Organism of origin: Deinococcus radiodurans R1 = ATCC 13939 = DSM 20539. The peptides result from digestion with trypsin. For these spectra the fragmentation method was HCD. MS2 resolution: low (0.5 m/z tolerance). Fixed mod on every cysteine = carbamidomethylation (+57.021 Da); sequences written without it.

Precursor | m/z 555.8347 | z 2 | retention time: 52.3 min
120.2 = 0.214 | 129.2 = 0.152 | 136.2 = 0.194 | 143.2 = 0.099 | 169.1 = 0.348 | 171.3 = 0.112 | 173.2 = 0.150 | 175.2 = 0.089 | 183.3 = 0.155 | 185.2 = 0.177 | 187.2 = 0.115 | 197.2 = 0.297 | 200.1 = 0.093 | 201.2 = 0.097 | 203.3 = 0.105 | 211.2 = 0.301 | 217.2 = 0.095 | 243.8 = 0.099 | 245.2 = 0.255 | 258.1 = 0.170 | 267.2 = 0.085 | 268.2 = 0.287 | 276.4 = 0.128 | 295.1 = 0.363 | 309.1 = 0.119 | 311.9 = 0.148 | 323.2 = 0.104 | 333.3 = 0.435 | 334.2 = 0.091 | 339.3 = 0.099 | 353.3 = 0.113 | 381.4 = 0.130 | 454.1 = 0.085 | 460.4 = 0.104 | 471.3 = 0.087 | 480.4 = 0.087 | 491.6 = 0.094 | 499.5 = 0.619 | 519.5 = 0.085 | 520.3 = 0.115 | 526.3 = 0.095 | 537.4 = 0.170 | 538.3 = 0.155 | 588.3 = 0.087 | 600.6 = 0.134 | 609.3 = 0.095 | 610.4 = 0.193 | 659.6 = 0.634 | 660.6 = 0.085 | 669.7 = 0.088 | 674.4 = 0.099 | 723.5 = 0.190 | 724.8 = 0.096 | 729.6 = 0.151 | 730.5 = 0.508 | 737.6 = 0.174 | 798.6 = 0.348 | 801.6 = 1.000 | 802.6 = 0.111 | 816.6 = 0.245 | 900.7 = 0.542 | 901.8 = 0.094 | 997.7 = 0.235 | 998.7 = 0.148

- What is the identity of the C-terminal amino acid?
  Arginine, written R.

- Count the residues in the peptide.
  12 amino acid residues.

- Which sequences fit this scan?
    IPVAAGSVGLAR	99%

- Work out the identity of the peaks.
  * 175.2 = y1
* 659.6 = y7
* 730.5 = y8
* 801.6 = y9
* 900.7 = y10
* 997.7 = y11
* 499.5 = y11 2+
* 211.2 = b2
* 381.4 = b4
* 183.3 = a2
* 660.6 = y7 M+1
* 802.6 = y9 M+1
* 901.8 = y10 M+1
* 998.7 = y11 M+1

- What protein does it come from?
  Acyl-CoA dehydrogenase (DR_1318, Q9RUR4), residues 263 to 274.

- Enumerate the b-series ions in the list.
  b2 and b4.

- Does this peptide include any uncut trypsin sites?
  No missed cleavages.

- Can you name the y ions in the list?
  y1, y7, y8, y9, y10 and y11.